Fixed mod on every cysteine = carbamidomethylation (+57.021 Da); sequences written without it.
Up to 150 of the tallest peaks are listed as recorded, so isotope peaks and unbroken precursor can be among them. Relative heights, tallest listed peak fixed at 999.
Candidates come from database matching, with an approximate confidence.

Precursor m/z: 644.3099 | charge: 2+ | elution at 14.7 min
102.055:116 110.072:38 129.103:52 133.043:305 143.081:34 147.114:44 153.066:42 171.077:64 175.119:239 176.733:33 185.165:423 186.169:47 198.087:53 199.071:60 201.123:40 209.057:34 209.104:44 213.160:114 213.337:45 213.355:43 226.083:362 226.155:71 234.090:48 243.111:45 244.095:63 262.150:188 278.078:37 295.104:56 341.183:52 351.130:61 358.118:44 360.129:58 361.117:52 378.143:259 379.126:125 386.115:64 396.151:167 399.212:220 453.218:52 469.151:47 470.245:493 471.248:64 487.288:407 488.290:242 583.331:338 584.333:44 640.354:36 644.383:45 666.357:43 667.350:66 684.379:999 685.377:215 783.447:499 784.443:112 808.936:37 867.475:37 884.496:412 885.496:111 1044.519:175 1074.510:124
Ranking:
1. ENCTVTIAHSR	0.99
Elemental formula: C51H86N18O19S
Monoisotopic mass: 1286.6037 Da
Precursor mass error: +1.2 ppm
Explained intensity: 62%
Cleavages seen: 9 of 10
Residues the ladder does not order: E1-N2
Peaks accounted for:
| m/z | ion |
|---|---|
| 175.119 | y1+ |
| 262.150 | y2+ |
| 399.212 | y3+ |
| 470.245 | y4+ |
| 583.331 | y5+ |
| 684.379 | y6+ |
| 783.447 | y7+ |
| 884.496 | y8+ |
| 1044.519 | y9+ |
| 244.095 | b2+ |
| 453.218 | y4-NH3+ |
| 666.357 | y6-H2O+ |
| 667.350 | y6-NH3+ |
| 867.475 | y8-NH3+ |
| 226.083 | b2-H2O+ |
| 386.115 | b3-H2O+ |
| 102.055 | a1+ |
| 201.123 | int(TV) |
| 209.104 | int(AH) |
| 110.072 | imm(H) |
| 133.043 | imm(C(cam)) |
| 471.248 | y4+ M+1 |
| 584.333 | y5+ M+1 |
| 685.377 | y6+ M+1 |
| 885.496 | y8+ M+1 |

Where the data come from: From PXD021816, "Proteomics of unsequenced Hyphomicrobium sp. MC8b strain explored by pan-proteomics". Sample species: Hyphomicrobium sp. MC8b. Sample details: strain: MC8b; material: cells; medium: mineral minimal medium; time: exponential phase; genome: PRJEB40967. Protease used: trypsin. These spectra were measured on Q Exactive HF.